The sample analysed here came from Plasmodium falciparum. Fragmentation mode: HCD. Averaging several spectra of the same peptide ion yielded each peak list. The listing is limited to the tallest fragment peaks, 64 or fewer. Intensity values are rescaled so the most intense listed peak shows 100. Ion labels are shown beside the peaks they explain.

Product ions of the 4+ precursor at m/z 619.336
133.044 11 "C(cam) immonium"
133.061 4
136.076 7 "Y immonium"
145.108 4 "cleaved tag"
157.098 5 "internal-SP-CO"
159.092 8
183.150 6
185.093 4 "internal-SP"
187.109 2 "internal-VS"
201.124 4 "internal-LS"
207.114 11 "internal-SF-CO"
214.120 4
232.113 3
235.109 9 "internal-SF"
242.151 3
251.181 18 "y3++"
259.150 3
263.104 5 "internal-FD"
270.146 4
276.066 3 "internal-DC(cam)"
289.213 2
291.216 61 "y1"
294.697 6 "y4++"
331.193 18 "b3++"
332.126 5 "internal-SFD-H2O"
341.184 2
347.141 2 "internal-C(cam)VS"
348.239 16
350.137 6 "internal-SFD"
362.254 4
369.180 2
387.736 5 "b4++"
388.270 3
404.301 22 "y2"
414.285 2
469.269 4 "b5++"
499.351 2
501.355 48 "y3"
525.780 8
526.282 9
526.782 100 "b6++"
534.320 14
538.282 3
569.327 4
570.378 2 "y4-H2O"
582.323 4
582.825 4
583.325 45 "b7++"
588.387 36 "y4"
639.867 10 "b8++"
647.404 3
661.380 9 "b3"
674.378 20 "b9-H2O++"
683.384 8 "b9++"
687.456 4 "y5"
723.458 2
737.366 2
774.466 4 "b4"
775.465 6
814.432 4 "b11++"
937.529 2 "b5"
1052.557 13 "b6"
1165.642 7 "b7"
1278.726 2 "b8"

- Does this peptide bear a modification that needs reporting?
  Yes. What should be reported: an iTRAQ 4-plex tag on the N-terminus, an iTRAQ 4-plex tag on K1, carbamidomethylation on C12 and an iTRAQ 4-plex tag on K17.

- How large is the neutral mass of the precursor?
  That works out to 2473.315 Da: (m/z − 1.00728) × 4.

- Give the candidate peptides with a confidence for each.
  (itraq4)-K(itraq4)EDIYDLLSFDC(cam)VSPIK(itraq4)
Certainty: very strong